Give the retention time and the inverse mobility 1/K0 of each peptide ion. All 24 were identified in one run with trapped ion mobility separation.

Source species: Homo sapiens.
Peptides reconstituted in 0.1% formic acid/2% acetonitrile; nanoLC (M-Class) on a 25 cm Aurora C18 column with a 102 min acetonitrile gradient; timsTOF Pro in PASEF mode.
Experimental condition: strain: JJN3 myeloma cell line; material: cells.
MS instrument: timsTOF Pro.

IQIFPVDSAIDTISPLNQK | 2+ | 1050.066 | 105.0 min | 1.198
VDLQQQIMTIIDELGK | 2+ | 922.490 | 118.6 min | 1.096
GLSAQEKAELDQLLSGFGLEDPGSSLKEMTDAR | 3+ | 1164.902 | 109.4 min | 1.172
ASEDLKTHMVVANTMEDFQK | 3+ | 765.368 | 69.1 min | 0.904
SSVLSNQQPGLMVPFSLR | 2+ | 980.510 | 98.6 min | 1.123
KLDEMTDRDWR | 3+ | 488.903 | 45.4 min | 0.784
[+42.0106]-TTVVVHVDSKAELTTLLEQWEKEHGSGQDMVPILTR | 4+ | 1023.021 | 106.8 min | 1.118
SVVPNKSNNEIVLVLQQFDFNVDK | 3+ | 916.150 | 107.8 min | 0.993
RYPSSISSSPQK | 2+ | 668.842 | 32.7 min | 0.939
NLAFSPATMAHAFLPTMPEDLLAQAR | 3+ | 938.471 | 111.2 min | 1.039
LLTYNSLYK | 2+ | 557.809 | 67.3 min | 0.880
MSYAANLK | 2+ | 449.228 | 42.1 min | 0.792
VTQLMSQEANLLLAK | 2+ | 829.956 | 91.0 min | 1.104
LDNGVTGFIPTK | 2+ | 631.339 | 72.1 min | 0.909
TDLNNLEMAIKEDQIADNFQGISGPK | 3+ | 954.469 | 99.5 min | 1.026
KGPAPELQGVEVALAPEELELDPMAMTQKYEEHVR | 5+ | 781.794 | 102.0 min | 0.993
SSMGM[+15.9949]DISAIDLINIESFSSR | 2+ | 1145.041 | 107.3 min | 1.229
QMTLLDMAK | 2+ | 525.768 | 75.1 min | 0.853
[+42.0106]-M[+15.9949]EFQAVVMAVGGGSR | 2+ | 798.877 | 104.9 min | 1.110
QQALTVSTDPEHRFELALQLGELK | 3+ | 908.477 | 96.4 min | 1.047
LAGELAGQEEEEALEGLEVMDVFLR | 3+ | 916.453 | 118.7 min | 1.118
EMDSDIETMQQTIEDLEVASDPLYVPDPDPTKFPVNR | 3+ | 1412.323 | 114.8 min | 1.186
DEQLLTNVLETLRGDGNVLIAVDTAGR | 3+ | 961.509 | 115.9 min | 1.034
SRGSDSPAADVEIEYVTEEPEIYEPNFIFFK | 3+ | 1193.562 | 109.8 min | 1.091